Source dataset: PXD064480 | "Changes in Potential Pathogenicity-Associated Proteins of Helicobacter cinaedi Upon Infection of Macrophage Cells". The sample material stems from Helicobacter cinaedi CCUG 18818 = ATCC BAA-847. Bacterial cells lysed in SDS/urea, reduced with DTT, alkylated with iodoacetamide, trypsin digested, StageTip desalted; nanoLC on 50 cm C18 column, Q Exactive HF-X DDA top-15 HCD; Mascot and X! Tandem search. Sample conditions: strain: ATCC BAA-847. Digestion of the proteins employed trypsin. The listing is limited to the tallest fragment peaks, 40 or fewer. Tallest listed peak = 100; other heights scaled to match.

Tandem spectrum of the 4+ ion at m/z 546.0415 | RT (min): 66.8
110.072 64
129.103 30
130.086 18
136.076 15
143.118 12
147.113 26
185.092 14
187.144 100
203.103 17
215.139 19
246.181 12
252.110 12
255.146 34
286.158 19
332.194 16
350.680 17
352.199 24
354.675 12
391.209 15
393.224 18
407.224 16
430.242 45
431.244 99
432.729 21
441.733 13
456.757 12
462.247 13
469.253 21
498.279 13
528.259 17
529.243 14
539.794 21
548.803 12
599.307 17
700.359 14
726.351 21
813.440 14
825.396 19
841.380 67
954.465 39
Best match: TIHPGHGIVTTLIDEQHNAK (confidence 99%)
Elemental formula: C95H153N29O30 | Calculated monoisotopic mass: 2180.1338 Da | Error: +1.4 ppm | Matched intensity: 71% | Order not fixed by the main ion series: T1-I2, P4-G7, T10-L12, E15-Q16, N18-A19
Peak assignments:
110.072 64 H immonium
129.103 30 y1-H2O
130.086 18 y1-NH3
136.076 15 n/a
143.118 12 n/a
147.113 26 y1
185.092 14 int. TT-H2O
187.144 100 a2
203.103 17 int. TT
215.139 19 b2
246.181 12 n/a
252.110 12 int. HN
255.146 34 n/a
286.158 19 n/a
332.194 16 y3
350.680 17 b7^2
352.199 24 b3
354.675 12 y6-H2O^2
391.209 15 n/a
393.224 18 n/a
407.224 16 b8^2
430.242 45 n/a
431.244 99 b4-H2O
432.729 21 n/a
441.733 13 n/a
456.757 12 b9^2
462.247 13 int. PGHGI
469.253 21 y4
498.279 13 b10-H2O^2
528.259 17 n/a
529.243 14 n/a
539.794 21 n/a
548.803 12 b11-H2O^2
599.307 17 n/a
700.359 14 b7
726.351 21 y6
813.440 14 b8
825.396 19 n/a
841.380 67 y7
954.465 39 y8